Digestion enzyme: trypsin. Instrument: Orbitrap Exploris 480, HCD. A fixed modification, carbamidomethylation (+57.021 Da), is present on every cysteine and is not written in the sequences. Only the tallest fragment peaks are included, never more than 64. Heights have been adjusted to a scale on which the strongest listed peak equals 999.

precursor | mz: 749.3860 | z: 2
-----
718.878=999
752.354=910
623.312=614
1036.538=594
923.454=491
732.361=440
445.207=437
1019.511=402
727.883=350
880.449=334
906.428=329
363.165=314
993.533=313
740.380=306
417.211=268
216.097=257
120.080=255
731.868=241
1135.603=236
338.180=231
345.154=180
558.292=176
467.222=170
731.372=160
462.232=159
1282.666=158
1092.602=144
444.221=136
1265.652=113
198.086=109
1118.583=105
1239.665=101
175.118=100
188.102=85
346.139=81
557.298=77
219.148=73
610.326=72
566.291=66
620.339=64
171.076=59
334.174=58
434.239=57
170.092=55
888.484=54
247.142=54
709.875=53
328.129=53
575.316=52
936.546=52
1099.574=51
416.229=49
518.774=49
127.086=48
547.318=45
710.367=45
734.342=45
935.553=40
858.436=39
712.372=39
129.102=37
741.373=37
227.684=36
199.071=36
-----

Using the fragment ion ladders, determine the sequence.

Charge 2+ and m/z 749.3860 put the neutral mass of the precursor at 1496.757 Da.

y ladder, read from the C-terminal end, beginning with water plus a proton (19.018):
y1 175.118: +156.100 = R
y2 338.180: +163.062 = Y
y3 467.222: +129.042 = E
y4 566.291: +99.069 = V
y5 623.312: +57.021 = G
y6 752.354: +129.042 = E
y7 923.454: +171.100 = K(+43.01)
y8 1036.538: +113.084 = L/I
y9 1135.603: +99.065 = V
y10 1282.666: +147.063 = F
Mass difference, last y ion to MH+: 215.10 = a gap that fits N + T, or Q + S (order open)

From a start of one proton (1.007), the b ions read from the N-terminal end:
b2 216.097: +215.090 = a gap that fits N + T, or Q + S (order open)
b3 363.165: +147.068 = F
b4 462.232: +99.067 = V
b5 575.316: +113.084 = L/I

These singly charged ions give only part of the sequence: <gap 215.090>FVLK[+43.0058]EGVEYR. L is written for L/I.

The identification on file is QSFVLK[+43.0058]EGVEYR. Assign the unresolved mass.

215.090 Da is QS, whose residues add up to 215.091.
Peptide mass: 1496.762 Da (calculated).

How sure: highly likely
Matched peaks: [(175.12, "y(1)"), (338.18, "y(2)"), (467.22, "y(3)"), (566.29, "y(4)"), (623.31, "y(5)"), (752.35, "y(6)"), (923.45, "y(7)"), (1036.54, "y(8)"), (518.77, "y(8)++"), (1135.60, "y(9)"), (1282.67, "y(10)"), (216.10, "b(2)"), (363.17, "b(3)"), (462.23, "b(4)"), (575.32, "b(5)"), (734.34, "y(6)-H2O"), (906.43, "y(7)-NH3"), (1019.51, "y(8)-NH3"), (1118.58, "y(9)-NH3"), (1265.65, "y(10)-NH3"), (198.09, "b(2)-H2O"), (199.07, "b(2)-NH3"), (345.15, "b(3)-H2O"), (346.14, "b(3)-NH3"), (444.22, "b(4)-H2O"), (445.21, "b(4)-NH3"), (558.29, "b(5)-NH3"), (858.44, "b(7)-NH3"), (188.10, "a(2)"), (434.24, "a(4)"), (547.32, "a(5)"), (740.38, "prec-H2O++"), (219.15, "int. FV-CO"), (247.14, "int. FV"), (334.17, "int. SFV"), (120.08, "F immonium")]